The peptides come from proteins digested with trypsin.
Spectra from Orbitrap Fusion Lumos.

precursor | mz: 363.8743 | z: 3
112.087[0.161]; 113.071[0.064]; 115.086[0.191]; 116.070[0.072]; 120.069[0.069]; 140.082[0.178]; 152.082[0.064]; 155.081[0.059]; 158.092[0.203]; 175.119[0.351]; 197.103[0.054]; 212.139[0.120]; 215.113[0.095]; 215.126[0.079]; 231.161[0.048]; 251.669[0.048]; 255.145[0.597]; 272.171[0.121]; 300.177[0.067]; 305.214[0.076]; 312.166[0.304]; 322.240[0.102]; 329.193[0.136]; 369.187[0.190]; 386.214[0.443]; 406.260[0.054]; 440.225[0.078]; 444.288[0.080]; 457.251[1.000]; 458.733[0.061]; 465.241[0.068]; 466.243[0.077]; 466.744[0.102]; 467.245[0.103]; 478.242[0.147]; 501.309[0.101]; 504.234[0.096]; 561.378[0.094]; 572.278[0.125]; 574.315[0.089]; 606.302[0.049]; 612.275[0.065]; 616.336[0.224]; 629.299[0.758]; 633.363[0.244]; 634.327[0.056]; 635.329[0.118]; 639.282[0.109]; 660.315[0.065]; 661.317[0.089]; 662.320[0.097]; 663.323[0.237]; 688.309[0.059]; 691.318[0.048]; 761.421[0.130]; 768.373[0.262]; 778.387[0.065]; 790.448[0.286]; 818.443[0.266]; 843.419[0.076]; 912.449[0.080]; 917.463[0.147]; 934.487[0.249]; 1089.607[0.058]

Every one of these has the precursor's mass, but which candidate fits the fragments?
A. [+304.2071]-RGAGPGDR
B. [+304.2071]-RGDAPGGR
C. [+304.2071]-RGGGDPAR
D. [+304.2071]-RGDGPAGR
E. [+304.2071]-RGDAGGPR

Best fit: E

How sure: secure
Fragment annotation: Imm-R-NH3 112.087, internal GP 155.081, y1-NH3+ 158.092, y1+ 175.119, b1++ 231.161, y2-NH3+ 255.145, y2+ 272.171, intact tag 305.214, y3-NH3+ 312.166, y3+ 329.193, y4-NH3+ 369.187, y4+ 386.214, y5-NH3+ 440.225, y5+ 457.251, b2-NH3+ 501.309, y6+ 572.278, y7-NH3+ 612.275, b3-NH3+ 616.336, y7+ 629.299, b3+ 633.363, b5+ 761.421, a6+ 790.448, b6+ 818.443, precursor+ 1089.607